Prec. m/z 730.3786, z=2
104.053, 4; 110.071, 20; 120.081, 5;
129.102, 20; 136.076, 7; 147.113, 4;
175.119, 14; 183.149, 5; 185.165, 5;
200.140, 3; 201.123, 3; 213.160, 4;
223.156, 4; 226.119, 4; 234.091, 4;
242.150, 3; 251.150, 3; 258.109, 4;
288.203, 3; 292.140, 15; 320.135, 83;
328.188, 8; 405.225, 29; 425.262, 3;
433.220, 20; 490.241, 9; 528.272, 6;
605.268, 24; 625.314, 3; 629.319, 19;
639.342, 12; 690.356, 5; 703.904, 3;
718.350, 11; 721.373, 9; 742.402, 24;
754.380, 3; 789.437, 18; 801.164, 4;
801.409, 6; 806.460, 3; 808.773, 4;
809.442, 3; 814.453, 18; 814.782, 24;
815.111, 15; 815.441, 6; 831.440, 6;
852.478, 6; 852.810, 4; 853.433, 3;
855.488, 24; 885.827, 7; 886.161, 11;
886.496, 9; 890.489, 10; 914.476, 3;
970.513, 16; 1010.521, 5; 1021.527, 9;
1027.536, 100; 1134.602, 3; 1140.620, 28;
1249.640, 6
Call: [Gln->pyro-Glu]-QAHIGDIITCHIR
ID confidence: 99%
Lower-ranked matches: -
Modifications: cyclisation to pyroglutamate on the N-terminus
Monoisotopic mass: 1458.7402 Da
Mass error: +1.7 ppm
Intensity explained: 65%
Bonds covered: 11 of 12
From protein: Large ribosomal subunit protein uL14 (rplN, B2UMS9)
Position in protein: 31-43
Protein's organism: Akkermansia muciniphila
Residues whose order the peaks leave open: Q1-A2
Fragment annotation: 175.119 y1+ +R | 288.203 y2+ +I | 425.262 y3+ +H | 528.272 y4+ +C | 629.319 y5+ +T | 742.402 y6+ +I | 855.488 y7+ +I | 970.513 y8+ +D | 1027.536 y9+ +G | 1140.620 y10+ +I | 639.342 y11++ +H | 320.135 b3+ +[Gln->pyro-Glu]-QAH | 433.220 b4+ +I | 490.241 b5+ +G | 605.268 b6+ +D | 718.350 b7+ +I | 831.440 b8+ +I | 914.476 b9-H2O+ | 292.140 a3+ | 405.225 a4+ | 690.356 a7+ | 721.373 prec-H2O++ | 223.156 HI-CO internal | 251.150 HI internal | 110.071 immonium H

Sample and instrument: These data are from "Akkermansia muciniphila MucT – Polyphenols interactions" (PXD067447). Sampled organism(s): Akkermansia muciniphila ATCC BAA-835. Sample details: strain: MucT (ATCC BAA-835); material: cells; medium: basal medium; treatment: vehicle control; time: 12 h. Enzyme: trypsin. Fragmentation was carried out by HCD, with Orbitrap Exploris 480 as the instrument.